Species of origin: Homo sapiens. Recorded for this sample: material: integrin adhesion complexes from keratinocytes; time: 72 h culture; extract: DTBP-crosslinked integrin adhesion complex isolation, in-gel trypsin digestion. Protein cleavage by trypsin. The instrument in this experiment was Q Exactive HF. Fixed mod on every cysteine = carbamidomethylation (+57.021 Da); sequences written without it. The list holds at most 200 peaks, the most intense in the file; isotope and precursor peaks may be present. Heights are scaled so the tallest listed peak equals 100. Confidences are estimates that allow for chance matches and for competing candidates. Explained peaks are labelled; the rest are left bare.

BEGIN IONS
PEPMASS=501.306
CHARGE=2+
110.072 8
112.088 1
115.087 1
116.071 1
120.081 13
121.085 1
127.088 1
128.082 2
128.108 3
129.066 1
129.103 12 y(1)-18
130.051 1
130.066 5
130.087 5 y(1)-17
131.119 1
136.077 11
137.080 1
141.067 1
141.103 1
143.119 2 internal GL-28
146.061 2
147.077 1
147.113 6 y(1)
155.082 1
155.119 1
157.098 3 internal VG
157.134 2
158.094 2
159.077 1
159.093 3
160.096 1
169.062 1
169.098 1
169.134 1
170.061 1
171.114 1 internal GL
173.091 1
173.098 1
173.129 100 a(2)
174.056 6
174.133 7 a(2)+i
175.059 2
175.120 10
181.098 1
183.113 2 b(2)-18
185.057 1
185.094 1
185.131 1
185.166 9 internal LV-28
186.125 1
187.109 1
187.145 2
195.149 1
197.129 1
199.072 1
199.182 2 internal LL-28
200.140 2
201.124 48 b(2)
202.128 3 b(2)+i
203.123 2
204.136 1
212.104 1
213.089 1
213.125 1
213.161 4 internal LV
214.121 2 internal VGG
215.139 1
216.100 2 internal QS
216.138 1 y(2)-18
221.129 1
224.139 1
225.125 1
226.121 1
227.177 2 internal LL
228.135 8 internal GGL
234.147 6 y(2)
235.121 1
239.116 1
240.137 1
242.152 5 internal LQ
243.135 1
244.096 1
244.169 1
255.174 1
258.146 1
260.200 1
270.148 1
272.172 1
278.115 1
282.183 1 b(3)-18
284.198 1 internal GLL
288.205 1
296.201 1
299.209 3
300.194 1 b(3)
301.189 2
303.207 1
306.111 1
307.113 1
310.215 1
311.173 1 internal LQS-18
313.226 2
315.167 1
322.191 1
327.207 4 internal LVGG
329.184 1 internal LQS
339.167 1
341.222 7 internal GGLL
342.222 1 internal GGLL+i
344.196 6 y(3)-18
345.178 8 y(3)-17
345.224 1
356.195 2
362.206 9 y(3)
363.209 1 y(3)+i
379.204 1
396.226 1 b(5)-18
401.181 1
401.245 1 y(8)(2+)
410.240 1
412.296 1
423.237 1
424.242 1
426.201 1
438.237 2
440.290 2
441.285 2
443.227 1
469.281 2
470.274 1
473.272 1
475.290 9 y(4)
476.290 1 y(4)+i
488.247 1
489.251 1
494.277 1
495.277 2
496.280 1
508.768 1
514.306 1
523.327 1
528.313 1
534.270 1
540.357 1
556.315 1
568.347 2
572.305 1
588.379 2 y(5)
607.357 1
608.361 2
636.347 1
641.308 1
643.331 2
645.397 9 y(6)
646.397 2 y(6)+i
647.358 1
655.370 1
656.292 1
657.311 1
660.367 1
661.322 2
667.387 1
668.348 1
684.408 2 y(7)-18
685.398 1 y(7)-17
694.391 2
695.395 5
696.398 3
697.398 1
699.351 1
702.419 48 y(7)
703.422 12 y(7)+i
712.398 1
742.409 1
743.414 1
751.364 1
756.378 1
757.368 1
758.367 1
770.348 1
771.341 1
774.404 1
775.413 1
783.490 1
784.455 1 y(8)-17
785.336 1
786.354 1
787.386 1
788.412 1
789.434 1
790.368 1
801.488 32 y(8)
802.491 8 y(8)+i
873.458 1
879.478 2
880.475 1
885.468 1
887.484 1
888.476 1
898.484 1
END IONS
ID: SLVGGLLQSK (0.99)
Monoisotopic mass: 1000.5917 Da | Cleavages seen: 8 of 9 | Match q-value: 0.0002 | From protein: Nuclear pore complex protein Nup98-Nup96 (NUP98, P52948) | Protein positions: 1043-1052